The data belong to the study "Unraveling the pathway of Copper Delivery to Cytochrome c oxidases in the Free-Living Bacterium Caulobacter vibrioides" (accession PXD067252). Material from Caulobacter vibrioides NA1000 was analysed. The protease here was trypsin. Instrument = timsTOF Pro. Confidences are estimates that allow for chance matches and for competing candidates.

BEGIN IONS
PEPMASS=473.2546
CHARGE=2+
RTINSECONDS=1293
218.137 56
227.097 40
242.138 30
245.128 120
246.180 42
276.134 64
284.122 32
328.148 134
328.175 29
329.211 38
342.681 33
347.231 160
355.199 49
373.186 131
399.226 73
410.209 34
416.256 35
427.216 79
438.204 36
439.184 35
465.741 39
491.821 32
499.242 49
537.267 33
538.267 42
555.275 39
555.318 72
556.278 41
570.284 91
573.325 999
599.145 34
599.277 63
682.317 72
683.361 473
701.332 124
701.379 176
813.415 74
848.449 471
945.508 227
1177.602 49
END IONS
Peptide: PFQPETVK (very strong, 99%)
Elemental formula: C44H68N10O13
Calculated monoisotopic mass: 944.4967 Da
Mass error: -2.2 ppm
Share of listed intensity explained: 69%
Organism: Caulobacter vibrioides
Neutral mass: 944.495 Da
Stretches of unproven order: P4-E5, V7-K8
Matched peaks:
- b2, 245.128
- y2, 246.180
- internal-FQ, 276.134
- internal-PET, 328.148
- y6-NH3++, 342.681
- y3, 347.231
- b3, 373.186
- internal-PETV, 427.216
- y5-H2O, 555.318
- y5, 573.325
- b5, 599.277
- b6-H2O, 682.317
- y6-H2O, 683.361
- y6, 701.379
- y7, 848.449